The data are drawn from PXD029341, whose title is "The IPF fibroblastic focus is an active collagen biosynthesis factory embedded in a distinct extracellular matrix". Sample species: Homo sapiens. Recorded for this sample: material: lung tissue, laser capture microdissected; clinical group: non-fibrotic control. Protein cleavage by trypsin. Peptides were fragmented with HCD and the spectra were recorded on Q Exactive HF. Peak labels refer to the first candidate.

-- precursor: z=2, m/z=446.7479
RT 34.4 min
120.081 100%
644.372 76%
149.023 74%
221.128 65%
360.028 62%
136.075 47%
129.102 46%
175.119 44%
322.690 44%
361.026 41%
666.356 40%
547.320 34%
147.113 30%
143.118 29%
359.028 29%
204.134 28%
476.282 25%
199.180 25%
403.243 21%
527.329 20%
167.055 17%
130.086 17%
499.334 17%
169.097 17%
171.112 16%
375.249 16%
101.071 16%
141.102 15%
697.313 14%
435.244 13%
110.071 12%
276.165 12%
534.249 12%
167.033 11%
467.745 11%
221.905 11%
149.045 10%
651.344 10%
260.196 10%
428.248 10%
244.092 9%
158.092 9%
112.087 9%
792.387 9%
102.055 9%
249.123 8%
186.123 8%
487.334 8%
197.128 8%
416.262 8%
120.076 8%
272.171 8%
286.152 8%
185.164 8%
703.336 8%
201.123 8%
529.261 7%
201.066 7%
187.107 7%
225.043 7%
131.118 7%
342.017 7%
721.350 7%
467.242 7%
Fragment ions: y1 = 175.119, y2 = 276.165, y4 = 476.282, y5 = 547.320, y6 = 644.372, y6++ = 322.690, b2 = 249.123, y1-NH3 = 158.092, a2 = 221.128, imm(R-NH3) = 112.087, imm(F) = 120.081
Putative IDs:
* TFPALSTR 99%
Mods: none; Elemental formula: C40H65N11O12; Calculated mass: 891.4814 Da; Matched intensity: 32%; Protein match: Neuropilin-1 (NRP1, O14786); Position in protein: 553-560; Protein's organism: Homo sapiens; Precursor neutral mass: 891.481 Da; Order not shown by the fragments: T1-F2, L5-S6